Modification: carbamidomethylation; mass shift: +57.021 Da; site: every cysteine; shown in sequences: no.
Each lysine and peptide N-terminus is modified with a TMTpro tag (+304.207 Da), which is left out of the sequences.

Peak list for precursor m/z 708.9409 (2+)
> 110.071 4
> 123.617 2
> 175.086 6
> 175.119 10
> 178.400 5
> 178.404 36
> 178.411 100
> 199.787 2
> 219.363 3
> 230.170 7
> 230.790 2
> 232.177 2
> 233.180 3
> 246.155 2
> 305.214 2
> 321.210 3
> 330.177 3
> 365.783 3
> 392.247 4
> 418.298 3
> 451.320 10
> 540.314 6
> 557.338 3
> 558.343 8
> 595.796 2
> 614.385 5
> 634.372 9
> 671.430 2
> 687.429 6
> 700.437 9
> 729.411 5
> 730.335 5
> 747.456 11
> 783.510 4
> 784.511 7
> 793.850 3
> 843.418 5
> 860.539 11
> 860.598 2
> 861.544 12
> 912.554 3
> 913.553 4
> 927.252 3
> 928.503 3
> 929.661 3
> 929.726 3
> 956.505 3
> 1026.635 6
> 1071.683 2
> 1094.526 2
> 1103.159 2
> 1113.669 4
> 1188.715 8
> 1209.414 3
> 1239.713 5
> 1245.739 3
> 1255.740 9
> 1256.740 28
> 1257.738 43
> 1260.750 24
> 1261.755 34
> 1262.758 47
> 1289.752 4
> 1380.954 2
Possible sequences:
- SLELIPLTAR (confidence 90%)
Chemical formula: C58[13C]7H114N14[15N]2O18
Monoisotopic mass: 1415.8673 Da
Intensity explained: 14%
Backbone bonds with an ion: 7 of 9
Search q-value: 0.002
Precursor neutral mass: 1415.867 Da
Order not fixed by the main ion series: P6-T8
Assigned peaks:
mz,ion
175.119,y1
246.155,y2
305.214,cleaved tag
330.177,y3-NH3
392.247,b1
540.314,y5-NH3
557.338,y5
634.372,b3
747.456,b4
783.510,y7
860.539,b5
861.544,b5 iso1
912.554,y8

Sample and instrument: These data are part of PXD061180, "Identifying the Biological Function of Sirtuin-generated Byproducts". Species: Homo sapiens. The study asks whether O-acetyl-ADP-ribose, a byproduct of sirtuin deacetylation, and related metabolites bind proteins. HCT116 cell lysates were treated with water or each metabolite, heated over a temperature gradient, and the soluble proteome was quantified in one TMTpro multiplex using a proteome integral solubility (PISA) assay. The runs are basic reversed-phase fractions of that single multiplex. Enzyme used for proteolysis: trypsin. Instrument and fragmentation method: Orbitrap Fusion Lumos, HCD.